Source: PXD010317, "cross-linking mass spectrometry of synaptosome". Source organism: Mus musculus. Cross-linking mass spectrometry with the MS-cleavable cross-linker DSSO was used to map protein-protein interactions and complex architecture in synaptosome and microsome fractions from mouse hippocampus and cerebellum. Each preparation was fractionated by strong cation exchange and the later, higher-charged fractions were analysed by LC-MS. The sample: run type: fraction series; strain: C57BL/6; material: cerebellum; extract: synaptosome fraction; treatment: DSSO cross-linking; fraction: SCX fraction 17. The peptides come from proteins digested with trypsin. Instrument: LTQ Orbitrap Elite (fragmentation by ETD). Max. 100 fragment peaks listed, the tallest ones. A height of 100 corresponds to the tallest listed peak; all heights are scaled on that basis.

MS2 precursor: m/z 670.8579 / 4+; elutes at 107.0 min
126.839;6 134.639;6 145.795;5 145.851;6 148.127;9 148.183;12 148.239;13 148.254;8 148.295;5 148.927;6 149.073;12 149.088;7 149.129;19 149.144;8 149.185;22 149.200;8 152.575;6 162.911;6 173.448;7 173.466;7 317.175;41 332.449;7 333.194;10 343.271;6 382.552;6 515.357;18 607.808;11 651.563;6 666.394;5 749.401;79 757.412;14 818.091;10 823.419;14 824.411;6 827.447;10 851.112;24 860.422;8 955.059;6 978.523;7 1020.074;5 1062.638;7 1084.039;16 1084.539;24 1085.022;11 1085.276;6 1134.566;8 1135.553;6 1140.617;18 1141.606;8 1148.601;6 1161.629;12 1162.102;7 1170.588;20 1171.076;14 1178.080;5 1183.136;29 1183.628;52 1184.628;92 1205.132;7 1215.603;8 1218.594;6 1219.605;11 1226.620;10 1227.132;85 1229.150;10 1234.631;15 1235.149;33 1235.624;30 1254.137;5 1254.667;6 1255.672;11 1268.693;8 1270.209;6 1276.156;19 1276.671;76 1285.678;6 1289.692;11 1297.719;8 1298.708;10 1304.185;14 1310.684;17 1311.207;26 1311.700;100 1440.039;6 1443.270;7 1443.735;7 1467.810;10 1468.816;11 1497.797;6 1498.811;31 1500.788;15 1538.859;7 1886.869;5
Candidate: IVLATDPDADRLAVAELQENGRWK (probable)
Molecular formula: C117H190N34O38 | Calculated mass: 2679.3980 Da | Error: +1.7 ppm
Peak identities: 317.175 [z2] | 333.194 [y2] | 343.271 [c3] | 515.357 [c5] | 607.808 [z10(2+)] | 749.401 [z13(2+)] | 818.091 [z22(3+)] | 827.447 [z14(2+)] | 851.112 [c23(3+)] | 1084.039 [z19(2+)] | 1084.539 [z19(2+) isotope] | 1134.566 [z20(2+)] | 1183.136 [c22(2+)] | 1183.628 [c11-1] | 1184.628 [c11] | 1226.620 [z22(2+)] | 1276.156 [c23(2+)] | 1297.719 [c12] | 1467.810 [c14] | 1468.816 [c14 isotope] | 1497.797 [z13] | 1498.811 [z13+1] | 1538.859 [c15]